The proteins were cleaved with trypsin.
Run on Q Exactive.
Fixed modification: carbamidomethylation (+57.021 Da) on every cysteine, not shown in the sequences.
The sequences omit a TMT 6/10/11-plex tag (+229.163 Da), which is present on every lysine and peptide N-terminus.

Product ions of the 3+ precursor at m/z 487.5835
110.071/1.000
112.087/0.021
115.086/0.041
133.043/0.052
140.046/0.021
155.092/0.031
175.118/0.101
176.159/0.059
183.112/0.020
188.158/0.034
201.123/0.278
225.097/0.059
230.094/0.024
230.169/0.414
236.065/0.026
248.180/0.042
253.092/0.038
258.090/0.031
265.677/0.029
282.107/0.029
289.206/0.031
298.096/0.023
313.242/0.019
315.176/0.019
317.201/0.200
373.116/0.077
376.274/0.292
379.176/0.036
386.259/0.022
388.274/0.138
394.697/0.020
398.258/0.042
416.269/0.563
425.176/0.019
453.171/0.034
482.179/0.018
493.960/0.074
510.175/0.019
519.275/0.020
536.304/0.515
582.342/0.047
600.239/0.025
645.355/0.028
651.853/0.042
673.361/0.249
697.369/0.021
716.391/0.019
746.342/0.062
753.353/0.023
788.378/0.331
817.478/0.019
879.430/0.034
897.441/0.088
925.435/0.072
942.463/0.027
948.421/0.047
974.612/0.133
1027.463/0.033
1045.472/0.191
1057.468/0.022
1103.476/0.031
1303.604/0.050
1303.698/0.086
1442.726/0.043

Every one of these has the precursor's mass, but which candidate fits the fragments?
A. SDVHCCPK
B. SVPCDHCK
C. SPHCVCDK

Option B. Matched b and y ions per candidate: 2 for A, 9 for B and 2 for C.

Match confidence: 99%
Peak labels: 110.07: imm(H); 416.27: b2; 536.30: y2; 230.17: tag ion; 788.38: b5; 376.27: y1; 317.20: b1; 1045.47: y6; 388.27: a2; 897.44: a6; 373.12: PCD internal; 925.44: b6; 225.10: DH-CO internal; 133.04: imm(C(cam)); 948.42: y5; 398.26: b2-H2O; 253.09: DH internal; 1027.46: y6-H2O; 258.09: PC internal; 289.21: a1; 230.09: PC-CO internal; 298.10: HC internal; 519.28: y2-NH3; 394.70: y4(2+); 510.18: PCDH internal